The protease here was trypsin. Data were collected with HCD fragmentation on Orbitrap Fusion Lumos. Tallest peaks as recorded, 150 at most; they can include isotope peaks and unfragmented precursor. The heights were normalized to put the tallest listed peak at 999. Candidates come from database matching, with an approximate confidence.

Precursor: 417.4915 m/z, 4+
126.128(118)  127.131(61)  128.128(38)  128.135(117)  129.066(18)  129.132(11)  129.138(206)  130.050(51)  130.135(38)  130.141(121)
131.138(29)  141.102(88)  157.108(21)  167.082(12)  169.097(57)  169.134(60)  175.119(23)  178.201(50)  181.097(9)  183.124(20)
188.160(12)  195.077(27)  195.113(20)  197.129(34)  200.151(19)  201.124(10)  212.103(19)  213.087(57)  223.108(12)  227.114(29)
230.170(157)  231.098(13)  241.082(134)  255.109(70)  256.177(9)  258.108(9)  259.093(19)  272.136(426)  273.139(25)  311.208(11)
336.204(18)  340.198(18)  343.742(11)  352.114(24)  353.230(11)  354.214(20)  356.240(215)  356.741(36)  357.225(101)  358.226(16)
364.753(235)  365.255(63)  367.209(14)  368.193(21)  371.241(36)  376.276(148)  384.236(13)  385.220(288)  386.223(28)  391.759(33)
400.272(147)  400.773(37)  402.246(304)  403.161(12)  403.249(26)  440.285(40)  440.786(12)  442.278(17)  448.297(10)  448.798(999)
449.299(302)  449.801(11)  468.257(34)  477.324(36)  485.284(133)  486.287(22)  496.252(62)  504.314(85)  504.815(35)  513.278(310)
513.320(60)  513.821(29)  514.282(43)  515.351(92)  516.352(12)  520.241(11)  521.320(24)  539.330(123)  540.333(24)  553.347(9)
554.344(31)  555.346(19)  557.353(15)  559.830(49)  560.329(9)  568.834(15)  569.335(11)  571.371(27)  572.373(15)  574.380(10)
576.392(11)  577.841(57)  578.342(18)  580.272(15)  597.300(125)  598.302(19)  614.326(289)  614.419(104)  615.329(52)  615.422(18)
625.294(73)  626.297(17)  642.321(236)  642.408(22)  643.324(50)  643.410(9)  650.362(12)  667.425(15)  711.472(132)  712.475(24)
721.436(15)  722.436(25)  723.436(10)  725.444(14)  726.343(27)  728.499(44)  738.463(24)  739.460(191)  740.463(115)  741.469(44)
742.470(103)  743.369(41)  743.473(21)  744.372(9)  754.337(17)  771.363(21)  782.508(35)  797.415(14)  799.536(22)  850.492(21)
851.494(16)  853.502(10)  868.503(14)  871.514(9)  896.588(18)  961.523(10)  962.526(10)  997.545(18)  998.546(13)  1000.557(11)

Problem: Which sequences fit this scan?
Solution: RDLQEEPAPVRK[TMT6plex]
Posterior probability: 0.99

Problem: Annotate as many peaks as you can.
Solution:
* 448.798 = y(6)^2
* 272.136 = b(2)
* 513.278 = b(4)
* 449.299 = y(6)^2+i
* 614.326 = a(5)
* 385.220 = b(3)
* 642.321 = b(5)
* 364.753 = y(4)^2
* 356.240 = y(4)-NH3^2
* 129.138 = reporter
* 230.170 = intact tag
* 376.276 = y(1)
* 400.272 = y(5)^2
* 241.082 = internal-EE-H2O
* 485.284 = a(4)
* 711.472 = y(4)-NH3
* 130.141 = reporter
* 126.128 = reporter
* 128.135 = reporter
* 614.419 = y(3)-NH3
* 357.225 = a(3)
* 515.351 = y(2)-NH3
* 141.102 = internal-PA-CO
* 504.314 = y(7)-H2O^2
* 625.294 = b(5)-NH3
* 255.109 = b(2)-NH3
* 365.255 = y(4)^2+i
* 496.252 = b(4)-NH3
* 127.131 = reporter
* 169.134 = internal-PV-CO
* 513.320 = y(7)^2
* 577.841 = y(8)^2
* 169.097 = internal-PA
* 615.329 = a(5)+i
* 643.324 = b(5)+i
* 728.499 = y(4)
* 514.282 = b(4)+i
* 743.369 = a(6)
* 440.285 = y(6)-NH3^2
* 128.128 = reporter
* 130.135 = reporter
* 400.773 = y(5)^2+i
* 356.741 = y(4)-NH3^2+i
* 782.508 = y(5)-NH3
* 504.815 = y(7)-H2O^2+i
* 197.129 = internal-PV
* 391.759 = y(5)-NH3^2
* 513.821 = y(7)^2+i
* 131.138 = reporter
* 386.223 = b(3)+i
* 273.139 = b(2)+i
* 521.320 = internal-PAPVR
* 712.475 = y(4)-NH3+i
* 486.287 = a(4)+i
* 799.536 = y(5)
* 771.363 = b(6)
* 368.193 = b(3)-NH3
* 259.093 = internal-EE
* 615.422 = y(3)-NH3+i
* 896.588 = y(6)
* 578.342 = y(8)^2+i
* 754.337 = b(6)-NH3
* 626.297 = b(5)-NH3+i
* 358.226 = a(3)+i
* 568.834 = y(8)-H2O^2
* 367.209 = b(3)-H2O
* 231.098 = internal-EE-CO
* 516.352 = y(2)-NH3+i
* 440.786 = y(6)-NH3^2+i
* 129.132 = reporter
* 449.801 = y(6)^2+2i
* 353.230 = internal-PVR
* 569.335 = y(8)-H2O^2+i
* 258.108 = internal-QE
* 744.372 = a(6)+i
* 256.177 = internal-VR

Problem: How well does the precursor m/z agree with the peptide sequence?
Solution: Against the calculated m/z of 417.4914, the error is +0.2 ppm.

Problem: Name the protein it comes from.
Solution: Leucine-rich PPR motif-containing protein, mitochondrial (Lrpprc, Q6PB66), residues 66 to 77.

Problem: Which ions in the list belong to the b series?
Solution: b2, b3, b4, b5 and b6.